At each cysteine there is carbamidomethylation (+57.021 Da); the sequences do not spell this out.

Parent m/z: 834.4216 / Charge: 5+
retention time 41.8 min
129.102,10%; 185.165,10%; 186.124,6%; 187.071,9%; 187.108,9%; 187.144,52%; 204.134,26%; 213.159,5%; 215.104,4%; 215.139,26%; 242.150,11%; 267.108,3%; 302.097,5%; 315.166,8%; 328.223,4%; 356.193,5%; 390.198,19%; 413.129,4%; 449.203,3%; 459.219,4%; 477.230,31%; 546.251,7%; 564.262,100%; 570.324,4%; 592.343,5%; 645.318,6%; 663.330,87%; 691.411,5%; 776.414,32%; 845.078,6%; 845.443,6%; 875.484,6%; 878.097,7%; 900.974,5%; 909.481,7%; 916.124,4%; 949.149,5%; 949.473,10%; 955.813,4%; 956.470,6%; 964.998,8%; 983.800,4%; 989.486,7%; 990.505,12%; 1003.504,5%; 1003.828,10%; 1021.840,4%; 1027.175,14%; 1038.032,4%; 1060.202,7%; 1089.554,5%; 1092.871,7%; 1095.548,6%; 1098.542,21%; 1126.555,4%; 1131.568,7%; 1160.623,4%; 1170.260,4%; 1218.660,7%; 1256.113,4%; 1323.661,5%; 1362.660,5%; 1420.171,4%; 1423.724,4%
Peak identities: {"y2 +GK": 204.134, "y4 +GE": 390.198, "y5 +S": 477.230, "y6 +S": 564.262, "y7 +V": 663.330, "y8 +L": 776.414, "y9 +V": 875.484, "y10 +D": 990.505, "y12 +AV": 1160.623, "b2 +TI": 215.139, "b3 +I": 328.223, "b5 +QN": 570.324, "b23+++": 916.124, "b24+++ +V": 949.149, "b25+++ +Y": 1003.504, "b26+++ +A": 1027.175, "b27+++ +V": 1060.202, "b28+++ +D": 1098.542, "b29+++ +V": 1131.568, "y1-H2O": 129.102, "y2-H2O": 186.124, "y2-NH3": 187.108, "y3-H2O": 315.166, "y5-H2O": 459.219, "y6-H2O": 546.251, "y7-H2O": 645.318, "a2": 187.144, "VL-CO internal": 185.165, "GE internal": 187.071, "VL internal": 213.159, "VD internal": 215.104, "IQ internal": 242.150, "HE internal": 267.108, "IQN internal": 356.193, "YAVD internal": 449.203}
Potential peptides:
* TIIQNPTDQQKKDHEKAEFEVHEVYAVDVLVSSGEGK 0.90
Calculated monoisotopic mass: 4167.0760 Da
Share of listed intensity explained: 78%
Bonds covered: 15 of 36

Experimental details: Species of origin: Homo sapiens. Proteins were proteolysed with trypsin. These are HCD spectra.